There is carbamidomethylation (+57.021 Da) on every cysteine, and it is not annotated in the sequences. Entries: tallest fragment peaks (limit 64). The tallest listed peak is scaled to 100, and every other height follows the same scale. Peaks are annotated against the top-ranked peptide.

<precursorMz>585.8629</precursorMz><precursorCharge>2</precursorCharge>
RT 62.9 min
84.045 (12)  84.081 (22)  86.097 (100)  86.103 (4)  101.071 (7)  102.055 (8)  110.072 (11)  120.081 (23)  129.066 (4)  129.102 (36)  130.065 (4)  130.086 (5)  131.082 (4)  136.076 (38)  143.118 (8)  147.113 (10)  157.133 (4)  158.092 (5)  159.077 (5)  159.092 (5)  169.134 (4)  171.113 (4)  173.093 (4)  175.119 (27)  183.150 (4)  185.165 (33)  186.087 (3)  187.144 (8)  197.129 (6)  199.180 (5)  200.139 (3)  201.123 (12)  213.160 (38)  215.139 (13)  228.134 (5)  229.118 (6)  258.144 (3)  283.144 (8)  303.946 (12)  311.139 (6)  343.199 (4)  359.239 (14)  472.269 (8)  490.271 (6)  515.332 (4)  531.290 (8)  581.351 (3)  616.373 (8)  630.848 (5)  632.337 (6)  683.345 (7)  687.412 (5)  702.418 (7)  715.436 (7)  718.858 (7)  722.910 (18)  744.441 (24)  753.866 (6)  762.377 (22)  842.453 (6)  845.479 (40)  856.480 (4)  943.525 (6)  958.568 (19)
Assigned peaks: 175.119 = y1, 515.332 = y5, 616.373 = y6, 687.412 = y7, 744.441 = y8, 845.479 = y9, 958.568 = y10, 213.160 = b2, 158.092 = y1-NH3, 185.165 = a2, 343.199 = int. ITGA, 86.097 = Imm-L/I
Possible sequences: {"VLITGATGLLGR": "99%"}
Calculated monoisotopic mass: 1169.7132 Da; Mass error: -1.7 ppm; Explained intensity: 40%; Backbone bonds with an ion: 7 of 11; Organism: Mus musculus; Neutral mass: 1169.711 Da; Residues whose order the peaks leave open: V1-L2, G8-G11

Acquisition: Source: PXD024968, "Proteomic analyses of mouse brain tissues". Sample organism: Mus musculus. Enzyme: trypsin. Precursors were fragmented using HCD; instrument: Q Exactive HF.